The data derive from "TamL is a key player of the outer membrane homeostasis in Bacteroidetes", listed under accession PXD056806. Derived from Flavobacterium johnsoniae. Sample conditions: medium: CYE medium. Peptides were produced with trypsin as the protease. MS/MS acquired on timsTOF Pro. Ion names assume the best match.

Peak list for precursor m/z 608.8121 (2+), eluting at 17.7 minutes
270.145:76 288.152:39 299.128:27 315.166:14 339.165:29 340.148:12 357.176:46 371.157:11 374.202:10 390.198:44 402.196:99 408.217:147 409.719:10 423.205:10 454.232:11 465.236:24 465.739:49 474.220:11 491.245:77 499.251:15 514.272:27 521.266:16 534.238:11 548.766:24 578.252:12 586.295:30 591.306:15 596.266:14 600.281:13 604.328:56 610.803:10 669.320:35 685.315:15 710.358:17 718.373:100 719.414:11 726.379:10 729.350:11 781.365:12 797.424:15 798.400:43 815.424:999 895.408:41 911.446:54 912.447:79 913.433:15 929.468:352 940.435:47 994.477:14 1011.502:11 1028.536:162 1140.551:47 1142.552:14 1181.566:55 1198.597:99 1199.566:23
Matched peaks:
270.145 → b3-H2O
288.152 → b3
315.166 → internal TVN
374.202 → a4
390.198 → y3
402.196 → b4
408.217 → y7²⁺
465.236 → y8²⁺
474.220 → y4-NH3
491.245 → y4
499.251 → b5
596.266 → b6-NH3
604.328 → y5
669.320 → internal PNLTNE
718.373 → y6
726.379 → b7
798.400 → y7-NH3
815.424 → y7
912.447 → y8-NH3
929.468 → y8
1011.502 → y9-NH3
1028.536 → y9
Proposed peptide: STVNPNLTNEK, probability 0.99
PTMs: none | Formula: C50H85N15O20 | Monoisotopic mass: 1215.6095 Da | Error: +0.1 ppm | Share of listed intensity explained: 74% | Cleavages seen: 7 of 10